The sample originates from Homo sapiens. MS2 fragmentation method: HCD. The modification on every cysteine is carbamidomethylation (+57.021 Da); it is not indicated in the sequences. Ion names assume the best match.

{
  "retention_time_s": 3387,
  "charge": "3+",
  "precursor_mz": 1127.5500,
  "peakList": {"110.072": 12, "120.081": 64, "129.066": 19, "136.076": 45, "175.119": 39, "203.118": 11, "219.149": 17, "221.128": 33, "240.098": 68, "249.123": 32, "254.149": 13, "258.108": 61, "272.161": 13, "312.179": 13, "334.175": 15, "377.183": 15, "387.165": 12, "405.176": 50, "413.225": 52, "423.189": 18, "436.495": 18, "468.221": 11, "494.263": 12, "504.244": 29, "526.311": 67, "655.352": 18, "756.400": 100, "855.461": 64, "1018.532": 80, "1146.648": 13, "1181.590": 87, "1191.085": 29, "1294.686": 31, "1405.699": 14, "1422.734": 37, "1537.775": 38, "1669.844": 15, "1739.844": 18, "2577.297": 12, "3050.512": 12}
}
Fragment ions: y6 at 756.400, y9 at 1181.590, y8 at 1018.532, y4 at 526.311, y7 at 855.461, imm(F) at 120.081, b3-H2O at 258.108, y3 at 413.225, b4-H2O at 405.176, imm(Y) at 136.076, y1 at 175.119, y12 at 1537.775, y11 at 1422.734, internal-TF-CO at 221.128, internal-TF at 249.123, y10 at 1294.686, b5-H2O at 504.244, y20++ at 1191.085, y14 at 1739.844, b4 at 423.189, y5 at 655.352, internal-VYN at 377.183, y11-NH3 at 1405.699, internal-IGT-H2O at 254.149, y2 at 312.179, internal-IGT at 272.161, imm(H) at 110.072
Putative peptide: SSTFVYNSIGTINQQAMDQLYYVTELTHR isolated at M+1
Probability correct: 0.90
Modifications: none
Intensity explained: 82%
Cleavages seen: 15 of 28
Organism: Homo sapiens
Neutral mass: 3379.628 Da (M+1 peak)